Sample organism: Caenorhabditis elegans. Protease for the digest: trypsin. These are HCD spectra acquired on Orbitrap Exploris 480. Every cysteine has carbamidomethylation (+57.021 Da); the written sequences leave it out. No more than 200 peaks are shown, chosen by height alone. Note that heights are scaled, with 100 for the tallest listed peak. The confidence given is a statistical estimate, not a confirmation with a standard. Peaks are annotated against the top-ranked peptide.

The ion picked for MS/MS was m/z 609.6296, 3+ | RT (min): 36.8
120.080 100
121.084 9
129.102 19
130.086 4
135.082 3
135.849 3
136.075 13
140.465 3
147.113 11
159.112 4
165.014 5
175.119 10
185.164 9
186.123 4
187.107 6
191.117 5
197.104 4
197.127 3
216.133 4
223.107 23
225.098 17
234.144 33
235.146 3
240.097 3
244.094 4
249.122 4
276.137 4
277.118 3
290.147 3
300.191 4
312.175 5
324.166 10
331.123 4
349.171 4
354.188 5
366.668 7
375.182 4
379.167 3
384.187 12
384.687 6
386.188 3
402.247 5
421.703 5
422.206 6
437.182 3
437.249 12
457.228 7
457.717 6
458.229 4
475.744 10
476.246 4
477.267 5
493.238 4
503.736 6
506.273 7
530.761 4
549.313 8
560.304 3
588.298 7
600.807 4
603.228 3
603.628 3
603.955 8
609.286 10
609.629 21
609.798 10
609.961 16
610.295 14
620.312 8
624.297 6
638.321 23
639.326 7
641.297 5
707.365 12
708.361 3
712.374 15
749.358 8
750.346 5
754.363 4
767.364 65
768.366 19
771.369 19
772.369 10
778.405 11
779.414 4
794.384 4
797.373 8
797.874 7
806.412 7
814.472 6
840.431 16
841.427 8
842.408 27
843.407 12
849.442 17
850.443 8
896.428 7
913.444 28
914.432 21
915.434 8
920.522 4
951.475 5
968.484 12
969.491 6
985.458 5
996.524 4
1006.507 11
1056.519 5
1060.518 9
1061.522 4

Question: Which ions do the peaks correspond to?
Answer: 147.113: y1; 234.144: y2; 349.171: y3; 477.267: y4; 624.297: y5; 771.369: y6; 386.188: y6^2+; 842.408: y7; 421.703: y7^2+; 913.444: y8; 457.228: y8^2+; 1060.518: y9; 530.761: y9^2+; 225.098: b2; 324.166: b3; 437.249: b4; 638.321: b6; 767.364: b7; 384.187: b7^2+; 914.432: b8; 457.717: b8^2+; 985.458: b9; 493.238: b9^2+; 1056.519: b10; 797.373: b14^2+; 129.102: y1-18; 130.086: y1-17; 216.133: y2-18; 560.304: y5-64; 354.188: y6-64^2+; 778.405: y7-64; 849.442: y8-64; 506.273: b5-18; 620.312: b6-18; 749.358: b7-18; 750.346: b7-17; 375.182: b7-18^2+; 896.428: b8-18; 197.104: a2; 588.298: parent-64^3+; 603.628: parent-18^3+; 603.955: parent-17^3+; 609.629: parent^3+; 159.112: int. SV-28; 187.107: int. SV; 244.094: int. NE; 249.122: int. EF-28; 276.137: int. M[Oxidation]K; 277.118: int. EF; 290.147: int. FAA; 300.191: int. SVL; 331.123: int. SNE; 437.182: int. AAFM[Oxidation]; 120.080: F immonium; 121.084: F immonium isotope; 235.146: y2 isotope; 384.687: b7^2+ isotope; 609.961: parent^3+ isotope; 610.295: parent^3+ 2nd isotope; 639.326: b6 isotope; 768.366: b7 isotope; 772.369: y6 isotope; 779.414: y7-64 isotope; 797.874: b14^2+ isotope; 843.407: y7 isotope; 850.443: y8-64 isotope; 915.434: b8 isotope; 1061.522: y9 isotope

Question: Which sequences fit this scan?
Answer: HSVLSNEFAAFM[Oxidation]KDSK
Match probability: 99%

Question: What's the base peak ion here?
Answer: The ion F immonium gives the peak at m/z 120.080; it corresponds to the immonium ion of phenylalanine.

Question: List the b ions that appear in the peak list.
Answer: b2, b3, b4, b6, b7, b8, b9, b10 and b14.

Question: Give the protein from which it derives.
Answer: FACT complex subunit spt-16 (spt-16, Q9N5R9), residues 211 to 226.